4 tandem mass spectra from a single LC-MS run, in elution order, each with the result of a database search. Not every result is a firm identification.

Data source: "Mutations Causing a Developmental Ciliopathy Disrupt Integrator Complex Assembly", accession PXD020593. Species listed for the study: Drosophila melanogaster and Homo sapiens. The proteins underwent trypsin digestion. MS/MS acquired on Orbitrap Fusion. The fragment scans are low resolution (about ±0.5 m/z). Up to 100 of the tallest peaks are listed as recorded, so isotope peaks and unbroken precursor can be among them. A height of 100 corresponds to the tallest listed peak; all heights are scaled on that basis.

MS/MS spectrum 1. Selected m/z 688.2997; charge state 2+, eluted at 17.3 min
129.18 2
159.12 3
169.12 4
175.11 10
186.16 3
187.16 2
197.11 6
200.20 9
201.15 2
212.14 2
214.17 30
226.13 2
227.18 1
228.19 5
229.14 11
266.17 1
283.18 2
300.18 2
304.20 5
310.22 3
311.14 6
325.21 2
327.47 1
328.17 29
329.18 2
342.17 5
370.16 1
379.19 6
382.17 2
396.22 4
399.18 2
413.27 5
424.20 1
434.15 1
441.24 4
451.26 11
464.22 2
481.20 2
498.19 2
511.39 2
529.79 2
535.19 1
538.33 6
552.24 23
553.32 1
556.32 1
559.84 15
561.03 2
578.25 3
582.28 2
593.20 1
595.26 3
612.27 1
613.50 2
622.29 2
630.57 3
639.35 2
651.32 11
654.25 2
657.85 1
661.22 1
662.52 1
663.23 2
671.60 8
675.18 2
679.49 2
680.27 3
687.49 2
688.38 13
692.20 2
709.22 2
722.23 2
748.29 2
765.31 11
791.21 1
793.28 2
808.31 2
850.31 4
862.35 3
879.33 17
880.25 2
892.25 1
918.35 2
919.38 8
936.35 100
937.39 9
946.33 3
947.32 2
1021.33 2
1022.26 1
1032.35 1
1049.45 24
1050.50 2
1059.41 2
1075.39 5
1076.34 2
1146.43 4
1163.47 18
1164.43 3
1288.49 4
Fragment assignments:
- 175.11: y1+ +R
- 722.23: y8+
- 793.28: y9+ +A
- 1021.33: y11+ +PM
- 511.39: y11++
- 559.84: y12++ +P
- 214.17: y2-H2O+
- 679.49: prec-H2O++
- 1022.26: y11+ isotope
First choice: AGEPPMAGGGMGMGR (40%)

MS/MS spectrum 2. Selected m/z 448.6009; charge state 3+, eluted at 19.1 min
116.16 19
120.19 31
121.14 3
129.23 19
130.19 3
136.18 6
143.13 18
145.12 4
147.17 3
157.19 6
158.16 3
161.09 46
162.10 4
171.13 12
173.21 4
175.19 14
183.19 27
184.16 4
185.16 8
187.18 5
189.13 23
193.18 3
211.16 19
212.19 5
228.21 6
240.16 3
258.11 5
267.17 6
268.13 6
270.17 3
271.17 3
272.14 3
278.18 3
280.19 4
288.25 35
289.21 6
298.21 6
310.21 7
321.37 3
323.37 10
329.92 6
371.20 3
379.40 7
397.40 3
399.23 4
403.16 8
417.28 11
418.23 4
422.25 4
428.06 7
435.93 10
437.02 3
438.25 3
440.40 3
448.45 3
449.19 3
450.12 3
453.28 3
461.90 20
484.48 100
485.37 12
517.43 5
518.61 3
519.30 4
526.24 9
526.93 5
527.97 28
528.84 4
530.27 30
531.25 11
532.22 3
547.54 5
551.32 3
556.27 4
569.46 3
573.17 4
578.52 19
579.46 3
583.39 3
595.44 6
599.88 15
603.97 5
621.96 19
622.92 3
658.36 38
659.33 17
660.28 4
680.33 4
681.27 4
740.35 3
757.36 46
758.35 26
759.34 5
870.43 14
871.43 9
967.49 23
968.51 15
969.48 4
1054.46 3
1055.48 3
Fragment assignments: none made
First choice: no confident match

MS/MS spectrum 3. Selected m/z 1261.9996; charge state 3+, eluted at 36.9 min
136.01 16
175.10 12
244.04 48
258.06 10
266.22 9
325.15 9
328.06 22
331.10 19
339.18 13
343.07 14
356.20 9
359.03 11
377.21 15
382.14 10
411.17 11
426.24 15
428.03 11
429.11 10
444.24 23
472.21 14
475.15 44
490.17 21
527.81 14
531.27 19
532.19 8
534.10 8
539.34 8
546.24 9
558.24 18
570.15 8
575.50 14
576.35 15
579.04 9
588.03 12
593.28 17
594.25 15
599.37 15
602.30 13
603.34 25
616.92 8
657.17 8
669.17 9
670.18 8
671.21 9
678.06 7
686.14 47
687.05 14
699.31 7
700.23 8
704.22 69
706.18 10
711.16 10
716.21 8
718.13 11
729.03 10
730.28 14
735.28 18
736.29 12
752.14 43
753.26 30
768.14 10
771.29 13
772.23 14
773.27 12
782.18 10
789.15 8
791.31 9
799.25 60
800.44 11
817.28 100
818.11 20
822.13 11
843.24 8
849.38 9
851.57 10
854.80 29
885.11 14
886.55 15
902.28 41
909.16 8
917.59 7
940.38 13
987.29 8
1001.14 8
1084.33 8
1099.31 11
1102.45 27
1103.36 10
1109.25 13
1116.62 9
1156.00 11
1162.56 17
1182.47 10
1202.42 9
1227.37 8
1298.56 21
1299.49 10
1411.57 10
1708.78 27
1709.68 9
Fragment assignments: none made
First choice: unidentified

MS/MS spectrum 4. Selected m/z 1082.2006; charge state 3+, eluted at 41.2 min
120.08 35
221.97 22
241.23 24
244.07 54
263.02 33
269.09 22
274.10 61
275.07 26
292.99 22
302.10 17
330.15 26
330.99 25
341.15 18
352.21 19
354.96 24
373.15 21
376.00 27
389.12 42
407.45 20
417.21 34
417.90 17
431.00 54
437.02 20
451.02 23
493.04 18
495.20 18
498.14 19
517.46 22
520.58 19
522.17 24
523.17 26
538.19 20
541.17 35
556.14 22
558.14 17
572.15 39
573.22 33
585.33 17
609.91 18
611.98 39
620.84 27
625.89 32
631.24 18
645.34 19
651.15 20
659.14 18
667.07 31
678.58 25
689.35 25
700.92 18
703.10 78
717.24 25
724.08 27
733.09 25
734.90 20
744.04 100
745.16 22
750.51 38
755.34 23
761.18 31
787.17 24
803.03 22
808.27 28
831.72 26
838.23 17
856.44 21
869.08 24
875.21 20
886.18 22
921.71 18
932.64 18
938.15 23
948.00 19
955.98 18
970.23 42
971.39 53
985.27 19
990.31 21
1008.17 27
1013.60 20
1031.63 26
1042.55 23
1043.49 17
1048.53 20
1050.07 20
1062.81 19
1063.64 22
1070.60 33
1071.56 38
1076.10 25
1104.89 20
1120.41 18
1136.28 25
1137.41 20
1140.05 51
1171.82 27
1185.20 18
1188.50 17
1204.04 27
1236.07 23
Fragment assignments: none made
First choice: no peptide assigned